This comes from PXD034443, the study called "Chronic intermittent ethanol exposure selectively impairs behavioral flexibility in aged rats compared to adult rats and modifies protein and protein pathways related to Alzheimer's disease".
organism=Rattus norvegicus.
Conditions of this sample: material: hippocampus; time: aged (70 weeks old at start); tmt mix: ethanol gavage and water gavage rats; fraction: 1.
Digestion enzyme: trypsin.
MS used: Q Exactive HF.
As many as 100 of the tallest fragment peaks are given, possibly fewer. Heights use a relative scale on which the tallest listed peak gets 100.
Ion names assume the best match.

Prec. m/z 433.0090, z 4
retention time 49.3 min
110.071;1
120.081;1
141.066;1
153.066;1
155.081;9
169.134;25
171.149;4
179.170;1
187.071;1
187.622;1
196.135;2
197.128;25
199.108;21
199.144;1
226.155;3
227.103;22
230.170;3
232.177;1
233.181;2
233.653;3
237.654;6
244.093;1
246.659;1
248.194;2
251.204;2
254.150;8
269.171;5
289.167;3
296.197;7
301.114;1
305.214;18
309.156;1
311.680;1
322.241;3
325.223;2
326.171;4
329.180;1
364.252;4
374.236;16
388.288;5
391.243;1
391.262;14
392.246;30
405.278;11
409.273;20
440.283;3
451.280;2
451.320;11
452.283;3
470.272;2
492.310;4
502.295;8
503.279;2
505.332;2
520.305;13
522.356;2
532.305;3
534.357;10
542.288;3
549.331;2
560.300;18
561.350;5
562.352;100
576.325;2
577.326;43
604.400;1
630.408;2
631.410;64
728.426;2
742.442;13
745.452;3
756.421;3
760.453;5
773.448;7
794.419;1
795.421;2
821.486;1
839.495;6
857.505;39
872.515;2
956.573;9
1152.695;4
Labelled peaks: {"y1": 451.320, "y2": 534.357, "y3": 631.410, "y4": 760.453, "y5": 857.505, "y6": 956.573, "y8": 1152.695, "b1": 392.246, "b2": 520.305, "b3": 577.326, "b5": 773.448, "b6": 872.515, "y4-H2O": 742.442, "y5-H2O": 839.495, "y6-NH3++": 470.272, "b2-H2O": 502.295, "b2-NH3": 503.279, "b3-NH3": 560.300, "b5-NH3": 756.421, "a1": 364.252, "a2": 492.310, "a3": 549.331, "a5": 745.452, "int(GP)": 155.081, "int(PV-CO)": 169.134, "int(VV-CO)": 171.149, "int(PV)": 197.128, "int(PE-CO)": 199.108, "int(VV)": 199.144, "int(PE)": 227.103, "int(GPV)": 254.150, "int(PVV)": 296.197, "int(VPE)": 326.171, "tag ion": 305.214}
Sequence: (+304.21)-SQGPVVPEPT(-18.01)K(+304.21)
Conf.: probable, 90%
Alternative assignments: -
Modifications: a TMTpro tag on the N-terminus, dehydration on T10 and a TMTpro tag on K11; Theoretical neutral mass: 1728.0067 Da; Error: +0.1 ppm; Bond coverage: 9 of 10; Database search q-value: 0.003; Source protein: Microtubule-associated protein 6 (Map6, Q63560); Species: Rattus norvegicus; Order taken from the database: P4-V5